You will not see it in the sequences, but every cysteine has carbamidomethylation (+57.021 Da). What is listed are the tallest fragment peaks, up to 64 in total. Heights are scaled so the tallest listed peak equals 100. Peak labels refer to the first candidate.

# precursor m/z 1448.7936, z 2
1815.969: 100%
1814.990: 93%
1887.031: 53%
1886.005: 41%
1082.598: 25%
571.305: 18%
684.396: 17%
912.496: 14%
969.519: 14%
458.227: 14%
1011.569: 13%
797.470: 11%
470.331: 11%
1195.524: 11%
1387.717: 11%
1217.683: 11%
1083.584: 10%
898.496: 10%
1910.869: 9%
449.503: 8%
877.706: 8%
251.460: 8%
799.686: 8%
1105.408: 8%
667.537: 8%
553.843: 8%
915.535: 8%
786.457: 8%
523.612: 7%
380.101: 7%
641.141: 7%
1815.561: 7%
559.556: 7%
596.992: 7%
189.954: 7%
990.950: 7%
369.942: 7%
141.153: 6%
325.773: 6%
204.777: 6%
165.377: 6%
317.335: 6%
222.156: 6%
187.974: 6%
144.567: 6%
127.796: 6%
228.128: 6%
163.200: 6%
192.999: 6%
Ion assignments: y4 = 470.33 | y9 = 915.54 | y18 = 1814.99 | y19 +A = 1886.01 | b4 = 458.23 | b5 +L = 571.31 | b6 +L = 684.40 | b7 +L = 797.47 | b8 +D = 912.50 | b9 +V = 1011.57 | b10 +A = 1082.60 | y9-NH3 = 898.50
Proposed peptide: TQDLLLLDVAPLSMGIETAGGVMTPLIK
Assignment confidence: 90%
Modifications: none
Error: +0.9 ppm
Cleavages seen: 9 of 27
Source protein: Probable heat shock protein ssa2 (ssa2, O59855)
Position in protein: 386-413
Order not shown by the fragments: T1-L4, P11-A19, G20-T24, P25-K28

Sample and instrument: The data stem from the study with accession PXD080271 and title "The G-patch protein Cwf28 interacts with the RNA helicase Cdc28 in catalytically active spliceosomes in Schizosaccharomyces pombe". Origin (species): Schizosaccharomyces pombe. The study asks which proteins associate with the essential fission yeast G-patch protein Cwf28, to place it within the spliceosome. Native Cwf28-containing complexes were isolated by tandem affinity purification from a TAP-tagged strain and identified by LC-MS/MS. Two biological replicates were each measured in technical duplicate, with no control pulldown. Tandem affinity purification of Cwf28-TAP complexes; DTT reduction, iodoacetamide alkylation, overnight trypsin digestion, C18 microtip cleanup; nanoLC C18 60-min gradient on Orbitrap Elite, DDA Top15 HCD; technical duplicates; MaxQuant iBAQ. Recorded for this sample: strain: h- cwf28-TAP::KanMX4; genotype: Cwf28 C-terminally TAP-tagged; material: tandem affinity purification eluate from cells; treatment: bait: Cwf28-TAP; medium: YE + 5S, 32 °C; extract: tandem affinity purification, tryptic digest. The sample was digested using trypsin. Acquisition details: instrument LTQ Orbitrap Elite, fragmentation HCD.